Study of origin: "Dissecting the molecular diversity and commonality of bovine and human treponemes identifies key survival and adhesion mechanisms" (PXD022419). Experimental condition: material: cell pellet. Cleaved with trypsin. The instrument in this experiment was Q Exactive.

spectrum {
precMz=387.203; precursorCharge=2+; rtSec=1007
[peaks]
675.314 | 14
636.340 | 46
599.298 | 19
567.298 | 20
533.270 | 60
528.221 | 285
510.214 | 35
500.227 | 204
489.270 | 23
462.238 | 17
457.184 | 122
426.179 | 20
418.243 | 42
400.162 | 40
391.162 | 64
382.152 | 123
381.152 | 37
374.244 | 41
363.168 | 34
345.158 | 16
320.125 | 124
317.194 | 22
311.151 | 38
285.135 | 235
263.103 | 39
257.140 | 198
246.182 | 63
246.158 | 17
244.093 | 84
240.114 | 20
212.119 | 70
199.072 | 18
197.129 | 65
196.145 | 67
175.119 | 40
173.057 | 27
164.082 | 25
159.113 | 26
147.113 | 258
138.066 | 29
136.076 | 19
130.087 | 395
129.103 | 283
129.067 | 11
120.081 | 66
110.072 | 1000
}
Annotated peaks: 110.072 = immonium H, 120.081 = immonium F, 129.067 = int GA, 129.103 = y1-H2O, 130.087 = y1-NH3, 147.113 = y1, 173.057 = int DG, 244.093 = int DGA, 246.182 = y2, 257.140 = a2, 263.103 = int FD, 285.135 = b2, 320.125 = int FDG, 374.244 = y4, 382.152 = b3-H2O, 391.162 = int FDGA, 400.162 = b3, 457.184 = b4, 489.270 = y5, 500.227 = a5, 510.214 = b5-H2O, 528.221 = b5, 636.340 = y6
Top candidate: HFDGAVK
Est. probability: 0.99
Also possible: none found
Elemental formula: C35H52N10O10 | Calculated mass: 772.3868 Da | Matched intensity: 84% | Bond coverage: 6 of 6 | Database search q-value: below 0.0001 | Neutral mass: 772.391 Da | Order taken from the database: none